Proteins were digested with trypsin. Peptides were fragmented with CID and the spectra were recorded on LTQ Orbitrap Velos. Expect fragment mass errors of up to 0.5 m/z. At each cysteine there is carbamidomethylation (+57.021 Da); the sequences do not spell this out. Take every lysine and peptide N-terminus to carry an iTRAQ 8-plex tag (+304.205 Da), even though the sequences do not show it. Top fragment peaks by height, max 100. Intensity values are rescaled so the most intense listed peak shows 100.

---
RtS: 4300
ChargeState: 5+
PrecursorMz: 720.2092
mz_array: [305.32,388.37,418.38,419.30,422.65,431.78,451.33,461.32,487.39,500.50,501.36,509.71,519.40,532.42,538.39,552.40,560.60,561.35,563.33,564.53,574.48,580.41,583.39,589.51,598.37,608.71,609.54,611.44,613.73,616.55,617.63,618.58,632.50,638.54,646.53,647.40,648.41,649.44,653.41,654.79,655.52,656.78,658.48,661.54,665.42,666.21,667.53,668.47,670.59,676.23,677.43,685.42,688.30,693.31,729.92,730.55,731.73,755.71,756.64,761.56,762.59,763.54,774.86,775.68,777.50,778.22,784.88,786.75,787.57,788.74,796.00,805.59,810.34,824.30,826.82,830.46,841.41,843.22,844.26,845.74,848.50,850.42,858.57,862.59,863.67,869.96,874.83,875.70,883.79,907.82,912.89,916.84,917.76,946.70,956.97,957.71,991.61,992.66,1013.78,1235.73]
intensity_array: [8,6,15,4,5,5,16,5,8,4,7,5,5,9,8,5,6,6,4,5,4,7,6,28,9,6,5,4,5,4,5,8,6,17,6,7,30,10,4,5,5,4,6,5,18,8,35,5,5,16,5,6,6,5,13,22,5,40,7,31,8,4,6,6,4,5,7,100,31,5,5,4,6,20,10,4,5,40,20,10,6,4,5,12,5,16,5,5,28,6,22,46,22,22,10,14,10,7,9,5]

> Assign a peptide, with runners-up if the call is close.
#1 ITELTEENVKFIIENTDLAVANSIRR	high

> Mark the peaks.
418.38 (b1); 419.30 (b1 isotope); 519.40 (b2); 648.41 (b3); 649.44 (b3 isotope); 665.42 (y12++); 667.53 (b9++); 729.92 (y13++); 755.71 (y17+++); 761.56 (b4); 762.59 (b4 isotope); 786.75 (y14++); 826.82 (y19+++); 843.22 (y15++); 862.59 (b5); 863.67 (b5 isotope); 883.79 (b10++); 912.89 (y21+++); 916.84 (y16++); 956.97 (b11++); 991.61 (b6); 992.66 (b6 isotope); 1013.78 (b12++)

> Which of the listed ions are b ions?
b1, b2, b3, b4, b5, b6, b9, b10, b11 and b12.